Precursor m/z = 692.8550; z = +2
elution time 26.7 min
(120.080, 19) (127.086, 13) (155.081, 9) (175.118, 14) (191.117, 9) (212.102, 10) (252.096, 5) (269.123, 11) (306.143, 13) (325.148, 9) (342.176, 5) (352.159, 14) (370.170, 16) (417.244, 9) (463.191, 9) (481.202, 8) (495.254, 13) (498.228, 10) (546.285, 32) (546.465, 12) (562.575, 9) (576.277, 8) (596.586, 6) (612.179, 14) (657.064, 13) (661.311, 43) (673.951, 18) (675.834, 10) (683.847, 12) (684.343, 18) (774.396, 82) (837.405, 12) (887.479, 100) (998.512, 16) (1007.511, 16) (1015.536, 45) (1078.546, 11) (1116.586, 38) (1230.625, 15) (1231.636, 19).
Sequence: GPNTQIIDEIER, near certain
Modifications: none | Molecular formula: C58H97N17O22 | Monoisotopic mass: 1383.6994 Da | Precursor error: -2.9 ppm | Bond coverage: 9 of 11 | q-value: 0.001 | Source protein: TCP-1 chaperonin subunit alpha (SS50377_12985, V6M1G6) | Location: 381-392 | Species: Spironucleus salmonicida | Neutral mass: 1383.695 Da
Annotated peaks:
- y1, 175.118
- y3, 417.244
- y4, 546.285
- y5, 661.311
- y6, 774.396
- y7, 887.479
- y8, 1015.536
- y9, 1116.586
- y10, 1230.625
- b2, 155.081
- b3, 269.123
- b4, 370.170
- b5, 498.228
- y8-NH3, 998.512
- b3-NH3, 252.096
- b4-H2O, 352.159
- b5-NH3, 481.202
- a2, 127.086
- a4, 342.176
- prec-H2O(2+), 683.847
- prec-NH3(2+), 684.343
- internal PN, 212.102
- y10 M+1, 1231.636

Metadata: Biological source: Spironucleus salmonicida. Native anti-HA co-immunoprecipitation from wild-type and HA-CHC transgenic S. salmonicida trophozoites without cross-linking; SDS-PAGE, Instant blue staining, in-gel trypsin digestion; label-free LC-MS/MS on Orbitrap Fusion Lumos; Scaffold spectral-count filtering. Sample details: extract: native anti-HA co-immunoprecipitation eluate. Enzyme used for proteolysis: trypsin. MS used: Orbitrap Fusion Lumos.